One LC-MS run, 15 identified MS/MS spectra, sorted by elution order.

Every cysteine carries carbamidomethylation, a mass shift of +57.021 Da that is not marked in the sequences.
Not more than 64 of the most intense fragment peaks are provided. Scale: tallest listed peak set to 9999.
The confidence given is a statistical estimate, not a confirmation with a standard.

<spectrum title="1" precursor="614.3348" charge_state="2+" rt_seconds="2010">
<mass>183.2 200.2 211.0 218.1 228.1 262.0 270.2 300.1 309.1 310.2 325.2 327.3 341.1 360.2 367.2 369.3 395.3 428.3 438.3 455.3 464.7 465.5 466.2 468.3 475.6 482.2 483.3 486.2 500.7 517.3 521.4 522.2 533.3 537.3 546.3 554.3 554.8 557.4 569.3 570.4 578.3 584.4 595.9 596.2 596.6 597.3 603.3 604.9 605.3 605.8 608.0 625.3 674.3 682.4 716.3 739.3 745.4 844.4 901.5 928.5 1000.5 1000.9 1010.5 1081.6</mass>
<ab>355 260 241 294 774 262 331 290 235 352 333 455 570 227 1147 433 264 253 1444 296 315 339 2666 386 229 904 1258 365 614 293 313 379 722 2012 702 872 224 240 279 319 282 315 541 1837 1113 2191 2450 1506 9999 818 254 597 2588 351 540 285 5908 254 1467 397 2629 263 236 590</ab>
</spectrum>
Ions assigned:
- 218.1: y2
- 228.1: b2
- 309.1: b3-H2O
- 310.2: b3-NH3
- 327.3: b3
- 360.2: y4
- 367.2: b4-NH3
- 455.3: a5
- 466.2: b5-NH3
- 483.3: b5
- 537.3: b6-NH3
- 546.3: y6
- 554.3: b6
- 603.3: y7
- 605.3: precursor-H2O++
- 674.3: y8
- 682.4: b8
- 745.4: y9
- 844.4: y10
- 901.5: y11
- 1000.5: y12
- 1010.5: b12
Plausible peptides:
1. QVVGVAAGGEAAAK (secure, 99%)

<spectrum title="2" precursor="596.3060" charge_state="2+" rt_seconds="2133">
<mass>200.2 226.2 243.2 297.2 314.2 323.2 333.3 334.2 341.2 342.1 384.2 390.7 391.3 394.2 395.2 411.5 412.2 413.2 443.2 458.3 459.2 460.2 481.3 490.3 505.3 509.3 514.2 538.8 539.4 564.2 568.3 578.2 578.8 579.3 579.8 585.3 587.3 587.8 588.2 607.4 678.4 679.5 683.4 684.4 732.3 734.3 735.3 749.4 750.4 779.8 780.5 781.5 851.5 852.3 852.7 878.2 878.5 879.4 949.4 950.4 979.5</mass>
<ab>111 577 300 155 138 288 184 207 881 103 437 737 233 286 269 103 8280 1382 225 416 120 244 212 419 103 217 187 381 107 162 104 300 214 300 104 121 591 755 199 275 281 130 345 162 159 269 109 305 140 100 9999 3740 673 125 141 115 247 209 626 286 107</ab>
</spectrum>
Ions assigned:
- 323.2: b3-H2O
- 341.2: b3
- 384.2: a4
- 390.7: y8++
- 394.2: b4-H2O
- 412.2: b4
- 413.2: b4 isotope
- 458.3: y4
- 459.2: y4 isotope
- 481.3: a5
- 490.3: y10++
- 509.3: b5
- 538.8: y11++
- 587.3: precursor-H2O++
- 683.4: y7
- 684.4: y7 isotope
- 734.3: b8
- 735.3: b8 isotope
- 780.5: y8
- 781.5: y8 isotope
- 851.5: y9
- 852.3: y9 isotope
Plausible peptides:
1. DPQAPPGAPVSR (secure, 99%)

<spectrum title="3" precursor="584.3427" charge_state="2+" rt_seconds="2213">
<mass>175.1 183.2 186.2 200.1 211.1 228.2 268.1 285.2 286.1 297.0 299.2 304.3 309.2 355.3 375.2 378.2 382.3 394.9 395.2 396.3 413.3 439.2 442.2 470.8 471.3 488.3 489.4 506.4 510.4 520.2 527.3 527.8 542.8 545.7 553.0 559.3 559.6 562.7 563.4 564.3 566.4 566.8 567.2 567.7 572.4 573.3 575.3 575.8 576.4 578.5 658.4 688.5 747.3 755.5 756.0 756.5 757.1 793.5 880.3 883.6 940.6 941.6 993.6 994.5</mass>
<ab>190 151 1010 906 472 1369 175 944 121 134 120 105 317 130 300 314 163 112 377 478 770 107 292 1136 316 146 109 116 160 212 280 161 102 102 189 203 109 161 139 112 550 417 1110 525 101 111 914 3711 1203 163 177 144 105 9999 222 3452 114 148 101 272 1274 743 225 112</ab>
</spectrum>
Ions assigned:
- 200.1: a2
- 211.1: b2-NH3
- 228.2: b2
- 285.2: b3
- 375.2: y3
- 378.2: y7++
- 395.2: b4-H2O
- 396.3: b4-NH3
- 413.3: b4
- 442.2: y8++
- 470.8: y9++
- 471.3: y4-NH3
- 527.3: y10++
- 559.3: y5
- 575.8: precursor-H2O++
- 755.5: y7
- 883.6: y8
- 940.6: y9
- 941.6: y9 isotope
- 993.6: b10
- 994.5: b10 isotope
Plausible peptides:
1. NLGKPVALAER (secure, 99%)

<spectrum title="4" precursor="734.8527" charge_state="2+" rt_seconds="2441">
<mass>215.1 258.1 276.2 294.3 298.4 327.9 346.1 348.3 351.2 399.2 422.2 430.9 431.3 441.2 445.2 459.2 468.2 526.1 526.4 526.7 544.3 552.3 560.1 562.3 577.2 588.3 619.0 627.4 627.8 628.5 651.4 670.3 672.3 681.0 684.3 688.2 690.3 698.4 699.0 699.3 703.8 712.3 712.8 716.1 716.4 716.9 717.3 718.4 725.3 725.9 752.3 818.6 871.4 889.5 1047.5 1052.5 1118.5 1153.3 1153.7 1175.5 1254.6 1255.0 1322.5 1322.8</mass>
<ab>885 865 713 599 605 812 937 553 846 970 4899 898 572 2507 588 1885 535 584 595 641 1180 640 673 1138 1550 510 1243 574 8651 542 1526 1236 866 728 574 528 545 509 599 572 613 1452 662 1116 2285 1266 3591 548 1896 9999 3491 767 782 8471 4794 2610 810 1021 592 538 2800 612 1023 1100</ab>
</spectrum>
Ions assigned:
- 215.1: b2
- 276.2: y2-H2O
- 294.3: y2
- 351.2: y3
- 399.2: b4-H2O
- 422.2: y4
- 445.2: y8++
- 526.7: y9++
- 552.3: a5
- 562.3: b5-H2O
- 577.2: y10++
- 619.0: y11-H2O++
- 627.8: y11++
- 651.4: y6
- 684.3: y12++
- 699.3: b6-H2O
- 717.3: b6
- 718.4: b6 isotope
- 725.9: precursor-H2O++
- 752.3: y7
- 818.6: b7
- 871.4: y8-H2O
- 889.5: y8
- 1047.5: b9
- 1052.5: y9
- 1118.5: b10
- 1153.3: y10
- 1175.5: b11
- 1254.6: y11
- 1322.8: b12
Plausible peptides:
1. TITTYHTNDAGFK (secure, 99%)

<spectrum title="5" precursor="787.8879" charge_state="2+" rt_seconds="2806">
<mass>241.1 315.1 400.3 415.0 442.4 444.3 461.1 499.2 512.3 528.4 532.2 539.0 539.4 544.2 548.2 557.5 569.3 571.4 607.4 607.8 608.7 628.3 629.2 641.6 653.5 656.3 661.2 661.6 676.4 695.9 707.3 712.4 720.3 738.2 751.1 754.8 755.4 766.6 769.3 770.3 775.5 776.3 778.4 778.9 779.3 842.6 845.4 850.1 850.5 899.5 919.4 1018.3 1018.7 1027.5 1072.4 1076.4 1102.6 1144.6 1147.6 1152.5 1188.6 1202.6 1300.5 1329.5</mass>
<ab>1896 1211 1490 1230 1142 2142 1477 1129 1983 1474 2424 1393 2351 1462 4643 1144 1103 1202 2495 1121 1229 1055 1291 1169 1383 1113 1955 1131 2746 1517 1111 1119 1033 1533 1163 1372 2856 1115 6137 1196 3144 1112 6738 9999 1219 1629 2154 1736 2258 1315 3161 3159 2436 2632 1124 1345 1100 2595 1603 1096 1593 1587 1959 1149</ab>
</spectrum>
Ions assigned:
- 444.3: b5
- 461.1: y5
- 539.4: b6-H2O
- 548.2: y6
- 557.5: b6
- 653.5: b7-H2O
- 676.4: y7
- 775.5: y8
- 778.9: precursor-H2O++
- 899.5: b9
- 1018.3: y10
- 1027.5: b10
- 1202.6: y12
- 1329.5: b14
Plausible peptides:
1. ATEAALNEVQSSGAAR (secure, 99%)

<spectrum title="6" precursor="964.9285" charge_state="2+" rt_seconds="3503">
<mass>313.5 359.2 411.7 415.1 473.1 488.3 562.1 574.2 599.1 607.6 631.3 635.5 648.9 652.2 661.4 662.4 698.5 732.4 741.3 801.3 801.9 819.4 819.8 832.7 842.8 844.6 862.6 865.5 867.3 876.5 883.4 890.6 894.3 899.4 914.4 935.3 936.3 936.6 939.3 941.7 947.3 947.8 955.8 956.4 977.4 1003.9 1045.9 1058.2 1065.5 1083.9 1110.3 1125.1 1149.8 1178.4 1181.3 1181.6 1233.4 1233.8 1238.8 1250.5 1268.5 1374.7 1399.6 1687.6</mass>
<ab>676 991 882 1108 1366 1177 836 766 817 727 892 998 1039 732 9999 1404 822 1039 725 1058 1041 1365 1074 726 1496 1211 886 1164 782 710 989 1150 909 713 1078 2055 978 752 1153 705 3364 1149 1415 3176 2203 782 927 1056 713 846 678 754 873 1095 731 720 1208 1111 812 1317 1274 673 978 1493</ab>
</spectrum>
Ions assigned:
- 661.4: y6
- 662.4: y6 isotope
- 732.4: y7
- 741.3: y14-H2O++
- 801.3: y8-H2O or y15++
- 819.4: y8
- 844.6: y16++
- 890.6: y9
- 935.3: b8-NH3
- 936.3: b8-NH3 isotope
- 955.8: precursor-H2O++
- 977.4: y10
- 1110.3: b10
- 1238.8: y12
- 1250.5: b12-H2O
- 1268.5: b12
- 1687.6: y16
Plausible peptides:
1. QISTTCNFSASAPSAACR (probable, 90%)

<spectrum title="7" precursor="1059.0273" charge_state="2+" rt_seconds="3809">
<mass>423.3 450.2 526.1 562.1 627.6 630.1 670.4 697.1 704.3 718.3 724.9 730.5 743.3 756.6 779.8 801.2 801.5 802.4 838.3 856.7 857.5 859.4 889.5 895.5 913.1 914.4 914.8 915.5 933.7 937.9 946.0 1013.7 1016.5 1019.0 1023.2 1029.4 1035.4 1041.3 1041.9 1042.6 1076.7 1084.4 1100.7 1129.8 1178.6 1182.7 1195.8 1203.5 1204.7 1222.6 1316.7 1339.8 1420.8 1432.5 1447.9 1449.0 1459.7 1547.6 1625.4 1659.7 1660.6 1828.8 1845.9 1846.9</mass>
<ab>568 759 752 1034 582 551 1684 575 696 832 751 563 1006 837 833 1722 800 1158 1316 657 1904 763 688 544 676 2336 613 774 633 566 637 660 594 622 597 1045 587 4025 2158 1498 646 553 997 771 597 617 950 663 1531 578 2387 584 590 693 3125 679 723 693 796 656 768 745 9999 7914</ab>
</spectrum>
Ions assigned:
- 526.1: b5
- 670.4: y6
- 801.2: y7
- 914.4: y8
- 1013.7: y9
- 1016.5: b10-NH3
- 1076.7: a11
- 1084.4: y10
- 1204.7: y11-NH3
- 1316.7: b13
- 1447.9: b14
- 1449.0: b14 isotope
- 1659.7: b16
- 1660.6: b16 isotope
- 1828.8: b18-NH3
- 1845.9: b18
- 1846.9: b18 isotope
Plausible peptides:
1. VQANLGAQNHAVIMPDADPR (probable, 90%)

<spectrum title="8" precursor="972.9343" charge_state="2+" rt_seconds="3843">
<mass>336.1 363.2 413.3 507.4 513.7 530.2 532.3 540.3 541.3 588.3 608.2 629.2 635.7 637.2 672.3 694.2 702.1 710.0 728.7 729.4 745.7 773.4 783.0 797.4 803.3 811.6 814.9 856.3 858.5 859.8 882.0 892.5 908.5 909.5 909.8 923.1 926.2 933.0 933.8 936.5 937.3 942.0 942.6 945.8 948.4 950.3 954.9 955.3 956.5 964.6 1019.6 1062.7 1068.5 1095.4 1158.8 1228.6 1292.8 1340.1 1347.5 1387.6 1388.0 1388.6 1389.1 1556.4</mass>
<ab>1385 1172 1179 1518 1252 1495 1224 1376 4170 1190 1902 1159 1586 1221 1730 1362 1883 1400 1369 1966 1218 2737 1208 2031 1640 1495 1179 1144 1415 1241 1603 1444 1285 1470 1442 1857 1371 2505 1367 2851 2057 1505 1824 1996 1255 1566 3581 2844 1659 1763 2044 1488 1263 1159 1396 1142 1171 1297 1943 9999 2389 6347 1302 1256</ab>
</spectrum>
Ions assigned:
- 530.2: a6
- 540.3: b6-H2O
- 541.3: b6-NH3
- 588.3: y5
- 811.6: b9
- 859.8: y17++
- 908.5: b10-H2O
- 909.5: b10-NH3
- 948.4: y8
- 1019.6: y9
- 1068.5: b12
- 1228.6: b13
- 1387.6: y13
Plausible peptides:
1. NLGDSAPGVDAACEQADVR (secure, 99%)

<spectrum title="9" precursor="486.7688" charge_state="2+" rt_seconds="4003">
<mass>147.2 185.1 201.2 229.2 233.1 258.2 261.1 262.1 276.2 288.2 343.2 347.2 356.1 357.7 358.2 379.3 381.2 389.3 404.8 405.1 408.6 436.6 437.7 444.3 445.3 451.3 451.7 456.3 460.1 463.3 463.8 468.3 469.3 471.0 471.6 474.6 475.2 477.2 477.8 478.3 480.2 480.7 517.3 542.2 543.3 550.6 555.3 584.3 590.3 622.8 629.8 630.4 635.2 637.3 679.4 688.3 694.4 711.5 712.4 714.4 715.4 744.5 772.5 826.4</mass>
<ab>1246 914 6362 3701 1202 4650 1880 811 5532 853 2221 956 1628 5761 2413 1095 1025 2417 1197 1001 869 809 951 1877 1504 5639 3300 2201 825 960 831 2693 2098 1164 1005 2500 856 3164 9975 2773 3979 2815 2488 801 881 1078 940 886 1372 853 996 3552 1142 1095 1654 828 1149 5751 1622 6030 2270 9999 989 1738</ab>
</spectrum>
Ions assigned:
- 147.2: y1
- 201.2: a2
- 229.2: b2
- 276.2: y2
- 343.2: b3
- 389.3: y3
- 456.3: b4
- 477.8: precursor-H2O++
- 517.3: y4
- 584.3: b5
- 630.4: y5
- 679.4: b6-H2O
- 744.5: y6
- 826.4: b7
Plausible peptides:
1. DLNLQLEK (secure, 99%)

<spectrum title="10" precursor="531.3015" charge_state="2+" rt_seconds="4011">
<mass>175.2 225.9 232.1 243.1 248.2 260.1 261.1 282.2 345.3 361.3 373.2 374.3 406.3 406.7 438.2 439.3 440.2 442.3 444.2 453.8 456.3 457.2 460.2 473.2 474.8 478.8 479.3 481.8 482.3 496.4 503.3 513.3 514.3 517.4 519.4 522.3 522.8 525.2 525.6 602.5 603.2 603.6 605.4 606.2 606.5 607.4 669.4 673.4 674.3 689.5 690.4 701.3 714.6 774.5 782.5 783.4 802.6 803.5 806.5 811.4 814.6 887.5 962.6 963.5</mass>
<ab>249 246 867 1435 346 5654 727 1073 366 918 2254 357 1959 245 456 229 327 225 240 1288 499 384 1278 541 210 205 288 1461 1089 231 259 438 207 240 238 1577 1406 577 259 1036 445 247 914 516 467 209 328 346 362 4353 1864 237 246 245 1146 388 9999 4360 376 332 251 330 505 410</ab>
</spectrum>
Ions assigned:
- 232.1: a2
- 243.1: b2-NH3
- 248.2: y2
- 260.1: b2
- 361.3: y3
- 373.2: b3
- 374.3: b3 isotope
- 460.2: b4 or y4
- 481.8: y9++
- 522.3: precursor-H2O++
- 602.5: y6
- 689.5: y7
- 690.4: y7 isotope
- 701.3: b7
- 802.6: y8
- 803.5: y8 isotope
- 814.6: b8
- 962.6: y9
Plausible peptides:
1. VCLSAAVLTK (secure, 99%)

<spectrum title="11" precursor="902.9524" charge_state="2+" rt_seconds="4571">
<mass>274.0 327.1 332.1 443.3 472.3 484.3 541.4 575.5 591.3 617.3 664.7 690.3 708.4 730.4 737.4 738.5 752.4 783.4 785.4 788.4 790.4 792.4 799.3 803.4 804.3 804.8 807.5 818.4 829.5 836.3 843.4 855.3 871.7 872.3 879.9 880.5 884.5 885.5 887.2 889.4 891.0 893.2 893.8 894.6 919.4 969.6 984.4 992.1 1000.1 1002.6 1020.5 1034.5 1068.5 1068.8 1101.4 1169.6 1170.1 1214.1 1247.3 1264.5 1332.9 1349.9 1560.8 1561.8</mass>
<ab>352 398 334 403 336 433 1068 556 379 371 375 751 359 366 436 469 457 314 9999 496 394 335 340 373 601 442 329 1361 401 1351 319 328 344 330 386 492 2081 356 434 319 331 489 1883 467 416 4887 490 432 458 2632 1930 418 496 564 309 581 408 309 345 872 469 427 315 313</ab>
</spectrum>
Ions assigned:
- 327.1: b4-NH3
- 332.1: y4
- 443.3: y5-H2O
- 617.3: y7
- 737.4: b7
- 785.4: y9
- 803.4: y17++
- 818.4: b8-H2O
- 836.3: b8
- 880.5: y10-H2O
- 889.4: b9-H2O
- 893.8: precursor-H2O++
- 969.6: y11
- 1002.6: b10-H2O
- 1020.5: b10
- 1068.8: y12
- 1169.6: y13
- 1332.9: y14
Plausible peptides:
1. AQGSEYTVALPAGVEGGAK (probable, 90%)

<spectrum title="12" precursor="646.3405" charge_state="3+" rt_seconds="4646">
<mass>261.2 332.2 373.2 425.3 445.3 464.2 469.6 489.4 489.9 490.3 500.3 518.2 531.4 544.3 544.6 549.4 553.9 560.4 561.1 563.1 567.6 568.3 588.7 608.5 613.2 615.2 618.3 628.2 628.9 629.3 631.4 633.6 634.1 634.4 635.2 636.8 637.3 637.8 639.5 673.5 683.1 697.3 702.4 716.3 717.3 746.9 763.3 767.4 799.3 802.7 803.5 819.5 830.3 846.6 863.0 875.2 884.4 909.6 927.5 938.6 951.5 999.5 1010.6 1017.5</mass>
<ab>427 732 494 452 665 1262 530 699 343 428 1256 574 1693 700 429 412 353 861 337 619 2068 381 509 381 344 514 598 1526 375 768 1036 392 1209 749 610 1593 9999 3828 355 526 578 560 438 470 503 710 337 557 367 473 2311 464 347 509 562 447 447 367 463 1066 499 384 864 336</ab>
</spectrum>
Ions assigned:
- 332.2: y3
- 373.2: b4-H2O
- 445.3: y4
- 500.3: y10++
- 544.3: y5
- 567.6: b11++
- 697.3: b14++
- 746.9: b15++
- 803.5: y8
- 938.6: b9
- 999.5: y10
- 1017.5: b10-H2O
Plausible peptides:
1. VPGHSMTIDPVSTAVLGQK (probable, 90%)

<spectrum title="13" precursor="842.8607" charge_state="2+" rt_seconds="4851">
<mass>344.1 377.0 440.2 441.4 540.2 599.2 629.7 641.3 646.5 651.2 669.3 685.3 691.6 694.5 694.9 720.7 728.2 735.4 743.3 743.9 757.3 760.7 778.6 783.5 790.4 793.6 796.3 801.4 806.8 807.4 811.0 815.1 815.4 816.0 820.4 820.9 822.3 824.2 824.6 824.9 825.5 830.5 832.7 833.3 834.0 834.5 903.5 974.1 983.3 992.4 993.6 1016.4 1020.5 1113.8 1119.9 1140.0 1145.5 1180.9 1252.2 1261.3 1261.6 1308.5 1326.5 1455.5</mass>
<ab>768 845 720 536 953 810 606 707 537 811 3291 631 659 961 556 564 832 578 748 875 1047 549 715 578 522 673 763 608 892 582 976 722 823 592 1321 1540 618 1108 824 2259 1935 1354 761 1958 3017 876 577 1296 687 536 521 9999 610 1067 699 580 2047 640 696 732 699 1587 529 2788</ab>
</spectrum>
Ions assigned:
- 377.0: b3
- 540.2: b4
- 641.3: a5
- 651.2: b5-H2O
- 669.3: b5
- 728.2: y11++
- 834.0: precursor-H2O++
- 992.4: b8-NH3
- 1016.4: y8
- 1145.5: y9
- 1308.5: y10
- 1455.5: y11
Plausible peptides:
1. TQFYEPNEEDWAR (probable, 90%)

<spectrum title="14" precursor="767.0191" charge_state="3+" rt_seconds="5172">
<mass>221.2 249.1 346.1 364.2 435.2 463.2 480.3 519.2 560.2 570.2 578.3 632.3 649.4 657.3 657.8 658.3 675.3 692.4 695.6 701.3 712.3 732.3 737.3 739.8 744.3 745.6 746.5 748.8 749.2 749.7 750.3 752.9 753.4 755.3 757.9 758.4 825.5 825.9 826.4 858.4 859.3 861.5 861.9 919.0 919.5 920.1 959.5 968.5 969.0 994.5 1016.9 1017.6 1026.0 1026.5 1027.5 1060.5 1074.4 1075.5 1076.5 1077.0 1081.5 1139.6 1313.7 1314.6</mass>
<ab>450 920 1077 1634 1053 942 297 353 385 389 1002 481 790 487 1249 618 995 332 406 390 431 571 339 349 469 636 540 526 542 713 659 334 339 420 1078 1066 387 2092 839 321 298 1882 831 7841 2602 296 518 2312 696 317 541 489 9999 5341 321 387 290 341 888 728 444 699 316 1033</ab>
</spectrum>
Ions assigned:
- 221.2: a2
- 249.1: b2
- 346.1: b3-H2O
- 364.2: b3
- 435.2: a4
- 463.2: b4
- 560.2: b5-H2O
- 578.3: b5
- 649.4: b6
- 744.3: b7-H2O
- 825.9: y14++
- 858.4: b8-H2O
- 861.5: y15++
- 919.0: y16++
- 968.5: y17++
- 994.5: b18-H2O++
- 1026.0: y18++
- 1060.5: y9
- 1076.5: y19++
Plausible peptides:
1. FTDVDALNTYVTGHNDELM[Oxidation]K (secure, 98%)

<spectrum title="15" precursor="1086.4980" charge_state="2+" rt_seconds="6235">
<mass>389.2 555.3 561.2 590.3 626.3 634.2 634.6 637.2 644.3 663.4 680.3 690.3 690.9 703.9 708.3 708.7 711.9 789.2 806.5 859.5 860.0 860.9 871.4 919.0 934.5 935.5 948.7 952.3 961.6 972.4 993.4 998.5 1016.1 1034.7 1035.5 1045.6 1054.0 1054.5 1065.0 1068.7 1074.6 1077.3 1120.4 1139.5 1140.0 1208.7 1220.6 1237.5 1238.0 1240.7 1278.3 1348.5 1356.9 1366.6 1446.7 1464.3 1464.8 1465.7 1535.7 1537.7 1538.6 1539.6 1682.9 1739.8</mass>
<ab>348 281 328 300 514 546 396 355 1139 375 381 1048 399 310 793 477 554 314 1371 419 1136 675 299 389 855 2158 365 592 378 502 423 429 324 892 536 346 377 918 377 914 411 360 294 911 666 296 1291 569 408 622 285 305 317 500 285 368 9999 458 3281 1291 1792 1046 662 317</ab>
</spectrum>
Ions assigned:
- 634.2: y6
- 637.2: b6
- 680.3: a7
- 690.3: b7-H2O
- 708.3: b7
- 806.5: y8
- 934.5: b9-H2O
- 935.5: y9
- 952.3: b9
- 972.4: y19++
- 1034.7: y10
- 1035.5: y10 isotope
- 1120.4: b11-H2O
- 1220.6: y12
- 1237.5: b12
- 1348.5: b13-H2O
- 1366.6: b13
- 1446.7: y14-H2O
- 1464.8: y14
- 1465.7: y14 isotope
- 1535.7: y15
- 1538.6: b15
- 1539.6: b15 isotope
- 1682.9: y16
- 1739.8: y17
Plausible peptides:
1. LDGM[Oxidation]GFAPFGEVEGDGMTVVK (secure, 99%)

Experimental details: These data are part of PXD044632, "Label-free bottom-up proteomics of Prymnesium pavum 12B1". This one is from Prymnesium parvum. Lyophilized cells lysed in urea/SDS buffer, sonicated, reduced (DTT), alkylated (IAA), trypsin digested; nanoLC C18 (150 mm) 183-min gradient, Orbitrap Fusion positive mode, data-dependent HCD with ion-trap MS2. Sample conditions: strain: 12B1; material: lyophilized cell pellet; extract: tryptic peptides (urea/SDS lysate). Proteins were digested with trypsin. Instrument: Orbitrap Fusion (fragmentation by CID). MS2 resolution: low (0.5 m/z tolerance).